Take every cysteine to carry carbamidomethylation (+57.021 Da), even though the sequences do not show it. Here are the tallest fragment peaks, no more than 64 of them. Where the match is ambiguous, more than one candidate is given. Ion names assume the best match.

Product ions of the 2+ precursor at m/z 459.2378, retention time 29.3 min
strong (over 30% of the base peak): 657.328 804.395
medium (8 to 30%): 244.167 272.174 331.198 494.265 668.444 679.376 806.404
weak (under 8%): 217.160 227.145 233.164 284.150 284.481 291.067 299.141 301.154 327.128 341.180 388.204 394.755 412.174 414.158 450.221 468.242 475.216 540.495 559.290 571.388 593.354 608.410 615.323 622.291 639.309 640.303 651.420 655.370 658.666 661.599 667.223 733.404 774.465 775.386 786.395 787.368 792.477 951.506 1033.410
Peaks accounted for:
- 244.17: y2+ +PK
- 331.20: y3+ +S
- 494.27: y4+ +Y
- 657.33: y5+ +Y
- 804.40: y6+ +F
- 639.31: y5-H2O+
- 640.30: y5-NH3+
- 786.40: y6-H2O+
- 787.37: y6-NH3+
- 233.16: a2+
Hits:
1. LFYYSPK	90%
Modified residues: none | Calculated mass: 916.4695 Da | Precursor error: -9.2 ppm | Bond coverage: 5 of 6 | Observed mass: 916.461 Da | Residues the ladder does not order: P6-K7

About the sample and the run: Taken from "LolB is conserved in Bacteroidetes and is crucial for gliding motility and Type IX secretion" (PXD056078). The sample is from Flavobacterium johnsoniae. Protein cleavage by trypsin. Instrument = timsTOF Pro.